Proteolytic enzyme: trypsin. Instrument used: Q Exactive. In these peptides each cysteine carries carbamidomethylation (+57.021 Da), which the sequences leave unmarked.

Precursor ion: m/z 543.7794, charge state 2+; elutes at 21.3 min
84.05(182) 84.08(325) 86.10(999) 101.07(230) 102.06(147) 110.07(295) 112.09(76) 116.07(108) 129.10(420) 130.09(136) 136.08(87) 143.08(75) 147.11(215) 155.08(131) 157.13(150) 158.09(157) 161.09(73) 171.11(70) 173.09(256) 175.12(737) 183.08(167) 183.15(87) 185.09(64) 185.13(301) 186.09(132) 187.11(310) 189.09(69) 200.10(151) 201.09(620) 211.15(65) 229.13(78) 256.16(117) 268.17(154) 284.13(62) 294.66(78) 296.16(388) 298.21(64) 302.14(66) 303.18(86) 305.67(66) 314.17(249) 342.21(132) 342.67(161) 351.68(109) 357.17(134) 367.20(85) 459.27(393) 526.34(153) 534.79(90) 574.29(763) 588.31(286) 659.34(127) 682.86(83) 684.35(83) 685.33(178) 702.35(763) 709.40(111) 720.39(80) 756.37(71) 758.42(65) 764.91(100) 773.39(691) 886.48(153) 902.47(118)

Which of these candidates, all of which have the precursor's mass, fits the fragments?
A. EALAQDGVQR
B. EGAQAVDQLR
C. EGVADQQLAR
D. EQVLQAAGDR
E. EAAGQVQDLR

A fits best.

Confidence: confident
Identified fragments:
immonium E-H2O 84.05
immonium L/I 86.10
immonium Q 101.07
a1 102.06
immonium R-NH3 112.09
internal AL-CO 157.13
y1-NH3 158.09
a2 173.09
y1 175.12
b2-H2O 183.08
internal AL 185.13
internal AQ 200.10
b2 201.09
internal ALA 256.16
b3-H2O 296.16
y2 303.18
b3 314.17
y6-H2O 2+ 342.67
y6 2+ 351.68
b4-H2O 367.20
y4 459.27
y5 574.29
y6-H2O 684.35
y6 702.35
y7-NH3 756.37
y7 773.39
y8 886.48